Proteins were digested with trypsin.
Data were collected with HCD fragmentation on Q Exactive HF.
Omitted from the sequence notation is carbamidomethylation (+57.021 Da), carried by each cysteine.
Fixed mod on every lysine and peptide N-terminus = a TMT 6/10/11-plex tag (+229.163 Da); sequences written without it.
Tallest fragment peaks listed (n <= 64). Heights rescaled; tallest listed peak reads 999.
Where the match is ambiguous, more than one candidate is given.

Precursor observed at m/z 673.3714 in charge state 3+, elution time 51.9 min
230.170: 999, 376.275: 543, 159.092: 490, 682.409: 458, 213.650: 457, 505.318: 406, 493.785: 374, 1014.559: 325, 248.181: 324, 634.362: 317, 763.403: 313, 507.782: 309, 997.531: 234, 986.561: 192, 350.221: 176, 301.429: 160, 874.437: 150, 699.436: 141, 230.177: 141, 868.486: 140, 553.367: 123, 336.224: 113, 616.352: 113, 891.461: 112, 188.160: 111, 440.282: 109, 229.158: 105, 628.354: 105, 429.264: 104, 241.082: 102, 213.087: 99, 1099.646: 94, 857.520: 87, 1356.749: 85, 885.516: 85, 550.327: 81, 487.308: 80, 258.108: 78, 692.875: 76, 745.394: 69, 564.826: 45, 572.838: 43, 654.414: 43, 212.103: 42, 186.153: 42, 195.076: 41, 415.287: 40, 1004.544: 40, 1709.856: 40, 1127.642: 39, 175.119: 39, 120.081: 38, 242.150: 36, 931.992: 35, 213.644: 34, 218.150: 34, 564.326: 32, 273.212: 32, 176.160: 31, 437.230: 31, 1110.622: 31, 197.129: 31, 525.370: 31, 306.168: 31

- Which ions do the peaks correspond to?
  376.275 → y1 +K
505.318 → y2 +E
634.362 → y3 +E
763.403 → y4 +E
891.461 → y5 +Q
1004.544 → y6 +L
229.158 → b2 2+ +AR
699.436 → b4 +LE
350.221 → b4 2+
885.516 → b5 +W
1014.559 → b6 +E
507.782 → b6 2+
1127.642 → b7 +L
564.326 → b7 2+
628.354 → b8 2+ +Q
692.875 → b9 2+ +E
487.308 → y2-H2O
616.352 → y3-H2O
745.394 → y4-H2O
874.437 → y5-NH3
437.230 → y5-H2O 2+
440.282 → b2-NH3
553.367 → b3-NH3
682.409 → b4-NH3
868.486 → b5-NH3
997.531 → b6-NH3
1110.622 → b7-NH3
273.212 → a1
857.520 → a5
986.561 → a6
1099.646 → a7
242.150 → internal LQ
258.108 → internal QE
159.092 → imm. W
230.170 → tag ion
564.826 → b7 2+ isotope

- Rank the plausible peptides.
    ARLEWELQEEEK: 0.99

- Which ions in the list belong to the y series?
  y1, y2, y3, y4, y5 and y6.

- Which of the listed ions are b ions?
  b2, b4, b5, b6, b7, b8 and b9.

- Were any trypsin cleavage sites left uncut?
  1; cleavage was missed after R2.

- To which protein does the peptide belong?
  Pre-mRNA-splicing factor SYF2 (Syf2, Q9D198), residues 72 to 83.